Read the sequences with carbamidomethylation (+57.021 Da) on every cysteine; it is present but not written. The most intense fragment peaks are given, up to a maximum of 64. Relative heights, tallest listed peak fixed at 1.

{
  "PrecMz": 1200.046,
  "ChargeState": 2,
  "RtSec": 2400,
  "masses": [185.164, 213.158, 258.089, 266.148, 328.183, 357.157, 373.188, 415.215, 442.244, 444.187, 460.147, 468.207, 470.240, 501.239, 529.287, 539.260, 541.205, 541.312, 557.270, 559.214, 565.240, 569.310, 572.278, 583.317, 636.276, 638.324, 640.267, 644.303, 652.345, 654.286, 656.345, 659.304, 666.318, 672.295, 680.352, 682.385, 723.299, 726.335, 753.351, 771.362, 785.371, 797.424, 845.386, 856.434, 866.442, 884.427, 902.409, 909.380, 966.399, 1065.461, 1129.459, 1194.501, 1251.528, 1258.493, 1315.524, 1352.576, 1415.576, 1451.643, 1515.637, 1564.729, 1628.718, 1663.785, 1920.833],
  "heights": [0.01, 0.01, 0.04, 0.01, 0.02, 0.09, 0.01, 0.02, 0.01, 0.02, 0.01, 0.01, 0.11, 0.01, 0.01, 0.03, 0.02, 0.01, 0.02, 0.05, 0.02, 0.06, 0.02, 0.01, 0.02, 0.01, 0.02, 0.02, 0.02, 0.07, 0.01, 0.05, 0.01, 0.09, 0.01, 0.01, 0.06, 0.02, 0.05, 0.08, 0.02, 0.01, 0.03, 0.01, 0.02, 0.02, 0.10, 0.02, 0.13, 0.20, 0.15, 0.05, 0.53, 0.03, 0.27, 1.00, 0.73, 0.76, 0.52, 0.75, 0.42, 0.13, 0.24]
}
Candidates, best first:
* IVDSPCVLVTGEYGWSANM[+15.9949]ER: 0.99
Mods: oxidation on M19
Elemental formula: C103H159N27O35S2
Theoretical neutral mass: 2398.0933 Da
Source protein: Histidine kinase/HSP90-like ATPase domain-containing protein (PPAR00522_LOCUS4329, A0A7S0YC02)
Observed mass: 2398.077 Da
Order taken from the database: I1-V2, P5-C6, V9-T10, N18-R21
Ions assigned: 1352.576 -> y12-CH4SO; 1451.643 -> y13-CH4SO; 1564.729 -> y14-CH4SO; 1251.528 -> y11-CH4SO; 1515.637 -> y13; 1628.718 -> y14; 1315.524 -> y11; 1065.461 -> y9-CH4SO; 1129.459 -> y9; 1663.785 -> y15-CH4SO; 966.399 -> y8; 470.240 -> int PCVL; 357.157 -> int PCV; 672.295 -> b6; 771.362 -> b7; 654.286 -> b6-H2O; 723.299 -> y6; 659.304 -> y6-CH4SO; 753.351 -> b7-H2O; 1194.501 -> y10-CH4SO; 1258.493 -> y10; 845.386 -> y7-CH4SO; 909.380 -> y7; 866.442 -> b8-H2O; 444.187 -> int SPCV; 415.215 -> b4; 636.276 -> y5; 328.183 -> b3; 565.240 -> y4; 644.303 -> a6; 501.239 -> y4-CH4SO; 460.147 -> int DSPC; 213.158 -> b2; 373.188 -> int CVL; 185.164 -> a2

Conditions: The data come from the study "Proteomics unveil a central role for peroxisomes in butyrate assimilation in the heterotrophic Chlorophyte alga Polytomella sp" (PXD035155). Species of origin: Polytomella sp. SAG 198.80. Recorded for this sample: strain: SAG 198.80; material: cells; medium: HAP medium with acetate (1 gC/L); time: exponential growth phase. Digest: trypsin. Data acquired on Q Exactive HF.